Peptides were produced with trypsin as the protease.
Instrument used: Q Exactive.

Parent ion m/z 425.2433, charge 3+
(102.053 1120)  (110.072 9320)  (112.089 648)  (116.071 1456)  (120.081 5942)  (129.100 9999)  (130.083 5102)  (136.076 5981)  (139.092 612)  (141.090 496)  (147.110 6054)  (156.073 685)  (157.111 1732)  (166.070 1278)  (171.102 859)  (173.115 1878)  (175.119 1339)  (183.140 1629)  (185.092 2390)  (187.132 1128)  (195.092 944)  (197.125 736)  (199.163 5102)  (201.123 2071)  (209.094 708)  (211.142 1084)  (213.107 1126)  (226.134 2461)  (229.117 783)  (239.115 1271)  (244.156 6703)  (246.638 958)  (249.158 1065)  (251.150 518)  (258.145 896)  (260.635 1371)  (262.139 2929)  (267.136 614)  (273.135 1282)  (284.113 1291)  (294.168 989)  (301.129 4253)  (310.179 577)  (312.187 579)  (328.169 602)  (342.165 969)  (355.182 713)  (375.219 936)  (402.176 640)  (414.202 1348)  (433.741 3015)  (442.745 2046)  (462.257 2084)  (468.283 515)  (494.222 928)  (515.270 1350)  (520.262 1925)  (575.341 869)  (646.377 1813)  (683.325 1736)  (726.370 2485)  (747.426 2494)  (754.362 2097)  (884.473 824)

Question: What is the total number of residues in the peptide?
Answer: It contains 11 residues.

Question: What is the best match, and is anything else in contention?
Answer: LLYHTAISLDK
Estimated probability: 0.99

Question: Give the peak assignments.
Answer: 147.110 (y1); 262.139 (y2); 375.219 (y3); 462.257 (y4); 575.341 (y5); 646.377 (y6); 747.426 (y7); 884.473 (y8); 442.745 (y8^2+); 433.741 (y8-18^2+); 515.270 (y9-18^2+); 402.176 (internal YHT); 110.072 (Imm-H); 136.076 (Imm-Y)

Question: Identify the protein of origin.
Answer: Tetratricopeptide repeat protein (GRO02_06885, A0A6F9MXH7), residues 275 to 285 (not unique: other genes encoding it, 22).

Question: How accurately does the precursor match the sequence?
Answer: The calculated m/z comes out at 425.2432, for an error of +0.2 ppm.

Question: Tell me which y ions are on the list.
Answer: y1, y2, y3, y4, y5, y6, y7 and y8.